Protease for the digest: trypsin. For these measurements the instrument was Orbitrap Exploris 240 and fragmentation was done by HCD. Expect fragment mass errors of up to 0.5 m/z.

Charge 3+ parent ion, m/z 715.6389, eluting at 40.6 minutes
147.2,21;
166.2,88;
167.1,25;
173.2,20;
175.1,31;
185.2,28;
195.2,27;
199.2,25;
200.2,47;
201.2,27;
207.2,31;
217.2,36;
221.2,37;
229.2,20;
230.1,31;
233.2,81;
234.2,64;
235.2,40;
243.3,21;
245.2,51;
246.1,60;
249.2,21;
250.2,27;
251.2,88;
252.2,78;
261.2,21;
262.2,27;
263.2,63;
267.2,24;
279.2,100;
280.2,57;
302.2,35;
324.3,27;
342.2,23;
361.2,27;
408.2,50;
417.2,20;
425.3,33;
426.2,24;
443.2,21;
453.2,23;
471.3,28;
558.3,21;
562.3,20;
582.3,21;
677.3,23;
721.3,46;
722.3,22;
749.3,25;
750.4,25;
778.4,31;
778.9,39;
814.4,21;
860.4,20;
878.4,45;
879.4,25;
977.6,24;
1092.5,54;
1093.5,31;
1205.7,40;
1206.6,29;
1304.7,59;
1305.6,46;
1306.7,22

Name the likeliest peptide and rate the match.
YDEFGHEVDLVHNYM(ox)NF (99%)

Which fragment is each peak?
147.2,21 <unknown>;
166.2,88 <y(1)>;
167.1,25 <unknown>;
173.2,20 <unknown>;
175.1,31 <unknown>;
185.2,28 <unknown>;
195.2,27 <unknown>;
199.2,25 <unknown>;
200.2,47 <unknown>;
201.2,27 <unknown>;
207.2,31 <unknown>;
217.2,36 <unknown>;
221.2,37 <unknown>;
229.2,20 <unknown>;
230.1,31 <unknown>;
233.2,81 <unknown>;
234.2,64 <unknown>;
235.2,40 <unknown>;
243.3,21 <unknown>;
245.2,51 <unknown>;
246.1,60 <unknown>;
249.2,21 <unknown>;
250.2,27 <unknown>;
251.2,88 <a(2)>;
252.2,78 <unknown>;
261.2,21 <b(2)-H2O>;
262.2,27 <y(2)-H2O or b(2)-NH3>;
263.2,63 <unknown>;
267.2,24 <unknown>;
279.2,100 <b(2)>;
280.2,57 <y(2)>;
302.2,35 <unknown>;
324.3,27 <unknown>;
342.2,23 <unknown>;
361.2,27 <unknown>;
408.2,50 <b(3)>;
417.2,20 <unknown>;
425.3,33 <unknown>;
426.2,24 <unknown>;
443.2,21 <unknown>;
453.2,23 <unknown>;
471.3,28 <unknown>;
558.3,21 <unknown>;
562.3,20 <unknown>;
582.3,21 <unknown>;
677.3,23 <unknown>;
721.3,46 <b(12) 2+>;
722.3,22 <unknown>;
749.3,25 <b(6)>;
750.4,25 <unknown>;
778.4,31 <b(13) 2+>;
778.9,39 <unknown>;
814.4,21 <unknown>;
860.4,20 <unknown>;
878.4,45 <b(7)>;
879.4,25 <b(7) iso1>;
977.6,24 <b(8)>;
1092.5,54 <b(9)>;
1093.5,31 <b(9) iso1>;
1205.7,40 <b(10)>;
1206.6,29 <b(10) iso1>;
1304.7,59 <b(11)>;
1305.6,46 <b(11) iso1>;
1306.7,22 <unknown>